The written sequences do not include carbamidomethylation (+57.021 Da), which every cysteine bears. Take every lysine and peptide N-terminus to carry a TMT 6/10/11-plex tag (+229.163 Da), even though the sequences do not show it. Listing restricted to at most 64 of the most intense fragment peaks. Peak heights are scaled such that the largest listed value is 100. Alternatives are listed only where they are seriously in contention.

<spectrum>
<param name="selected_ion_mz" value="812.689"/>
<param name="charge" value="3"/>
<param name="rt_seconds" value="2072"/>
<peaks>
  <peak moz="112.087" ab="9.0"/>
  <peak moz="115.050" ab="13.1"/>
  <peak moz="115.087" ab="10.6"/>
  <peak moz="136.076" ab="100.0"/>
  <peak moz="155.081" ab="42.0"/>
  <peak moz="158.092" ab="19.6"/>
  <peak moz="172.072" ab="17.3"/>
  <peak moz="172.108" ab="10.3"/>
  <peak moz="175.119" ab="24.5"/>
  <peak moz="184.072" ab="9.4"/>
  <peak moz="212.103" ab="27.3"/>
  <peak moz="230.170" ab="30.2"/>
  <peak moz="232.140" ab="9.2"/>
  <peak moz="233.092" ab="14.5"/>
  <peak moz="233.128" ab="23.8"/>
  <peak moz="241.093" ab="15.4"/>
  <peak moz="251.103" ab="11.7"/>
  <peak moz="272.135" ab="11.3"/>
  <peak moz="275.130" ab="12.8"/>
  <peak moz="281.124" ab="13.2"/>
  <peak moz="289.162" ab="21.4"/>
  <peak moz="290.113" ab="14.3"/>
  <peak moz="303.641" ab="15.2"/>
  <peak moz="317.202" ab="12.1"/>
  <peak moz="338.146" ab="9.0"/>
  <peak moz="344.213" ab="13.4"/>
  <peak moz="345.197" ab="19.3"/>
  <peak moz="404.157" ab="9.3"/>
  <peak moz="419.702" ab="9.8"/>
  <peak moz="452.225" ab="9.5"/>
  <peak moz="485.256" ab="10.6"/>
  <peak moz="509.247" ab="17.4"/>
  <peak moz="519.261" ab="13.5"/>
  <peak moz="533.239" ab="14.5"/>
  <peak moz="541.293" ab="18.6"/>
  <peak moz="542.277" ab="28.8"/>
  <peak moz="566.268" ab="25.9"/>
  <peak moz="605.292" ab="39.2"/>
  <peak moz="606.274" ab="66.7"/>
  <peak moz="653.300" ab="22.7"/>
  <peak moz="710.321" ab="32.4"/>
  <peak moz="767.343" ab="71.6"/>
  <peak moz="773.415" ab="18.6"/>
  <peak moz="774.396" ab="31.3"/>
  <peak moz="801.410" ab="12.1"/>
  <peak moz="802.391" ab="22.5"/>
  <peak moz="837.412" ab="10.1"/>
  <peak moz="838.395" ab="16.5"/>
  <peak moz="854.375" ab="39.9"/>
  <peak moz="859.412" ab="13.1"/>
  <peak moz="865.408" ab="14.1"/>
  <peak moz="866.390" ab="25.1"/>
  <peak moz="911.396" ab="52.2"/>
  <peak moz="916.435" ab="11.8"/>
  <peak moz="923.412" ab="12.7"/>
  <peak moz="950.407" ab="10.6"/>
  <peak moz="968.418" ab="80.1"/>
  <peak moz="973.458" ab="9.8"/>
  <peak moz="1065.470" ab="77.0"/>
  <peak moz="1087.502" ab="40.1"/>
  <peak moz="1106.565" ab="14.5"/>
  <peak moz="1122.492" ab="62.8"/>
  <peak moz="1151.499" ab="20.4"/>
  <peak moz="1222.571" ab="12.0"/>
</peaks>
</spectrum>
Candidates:
  N[Deamidated]M[Oxidation]GGPYGGGNYGPGGSGGSGGYGGR, 0.90
Elemental formula: C98[13C]4H147N30[15N]O37S | Calculated mass: 2435.0399 Da | Explained intensity: 75% | Cleavages seen: 19 of 24 | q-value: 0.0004 | Organism: Homo sapiens | Precursor neutral mass: 2435.045 Da | Residues whose order the peaks leave open: M2-G4, P5-Y6, G8-N10
Explained peaks:
immonium R-NH3: 112.087
int(GG): 115.050
immonium Y: 136.076
int(GP): 155.081
y1-NH3: 158.092
int(GN): 172.072
y1: 175.119
int(GGP): 212.103
whole tag: 230.170
y2: 232.140
y3-NH3: 272.135
y3: 289.162
a1: 317.202
b1: 345.197
y4: 452.225
b3-CH4SO: 485.256
y5: 509.247
y13(2+): 533.239
b4-CH4SO: 542.277
y6: 566.268
b4: 606.274
y7: 653.300
y8: 710.321
y9: 767.343
b6-CH4SO: 802.391
a6: 838.395
y10: 854.375
b7-CH4SO: 859.412
b6: 866.390
y11: 911.396
b8-CH4SO: 916.435
b7: 923.412
y12-H2O: 950.407
y12: 968.418
b9-CH4SO: 973.458
y13: 1065.470
b10-CH4SO: 1087.502
y14: 1122.492
b10: 1151.499

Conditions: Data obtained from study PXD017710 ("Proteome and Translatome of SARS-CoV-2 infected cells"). Sample source (organism): Homo sapiens. The proteins had been digested by trypsin. These are HCD spectra acquired on Q Exactive HF.